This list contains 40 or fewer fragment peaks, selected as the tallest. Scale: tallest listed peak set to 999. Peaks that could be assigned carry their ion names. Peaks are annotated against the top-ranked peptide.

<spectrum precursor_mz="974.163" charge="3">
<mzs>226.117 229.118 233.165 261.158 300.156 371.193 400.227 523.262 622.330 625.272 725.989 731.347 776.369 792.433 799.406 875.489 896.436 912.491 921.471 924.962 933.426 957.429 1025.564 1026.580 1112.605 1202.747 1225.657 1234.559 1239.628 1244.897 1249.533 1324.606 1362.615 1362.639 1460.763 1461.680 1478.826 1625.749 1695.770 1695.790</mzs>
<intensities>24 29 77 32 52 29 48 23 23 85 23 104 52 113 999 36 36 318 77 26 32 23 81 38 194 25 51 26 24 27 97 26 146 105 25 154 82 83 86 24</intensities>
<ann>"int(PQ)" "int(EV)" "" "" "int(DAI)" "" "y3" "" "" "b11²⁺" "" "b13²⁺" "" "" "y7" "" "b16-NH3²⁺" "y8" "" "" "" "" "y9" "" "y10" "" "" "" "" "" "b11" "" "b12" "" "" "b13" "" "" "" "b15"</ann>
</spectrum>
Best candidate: TFDEADREVDAIVYALSLLPQSSPQR, highly likely, 90%
Modifications: none
Calculated monoisotopic mass: 2919.4614 Da
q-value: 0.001
From protein: Apolipoprotein B-100 (apoba, A0A8N7T7N7)
Species: Danio rerio
Order taken from the database: T1-A11, Y14-A15, P20-S23, P24-R26

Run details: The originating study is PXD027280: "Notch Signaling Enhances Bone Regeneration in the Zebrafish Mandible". Origin (species): Danio rerio. The study asks how Notch signaling affects bone regeneration after mandibular injury in zebrafish, using pharmacological Notch inhibition and conditional transgenic Notch stimulation. Proteomics of the regenerating mandible tissue was used to examine how Notch shapes the metabolic landscape of the callus. Sample conditions: material: regenerating mandible tissue. enzyme=trypsin. For these measurements the instrument was Q Exactive HF. Fragment m/z values are singly charged equivalents where a charge could be assigned, and as recorded otherwise.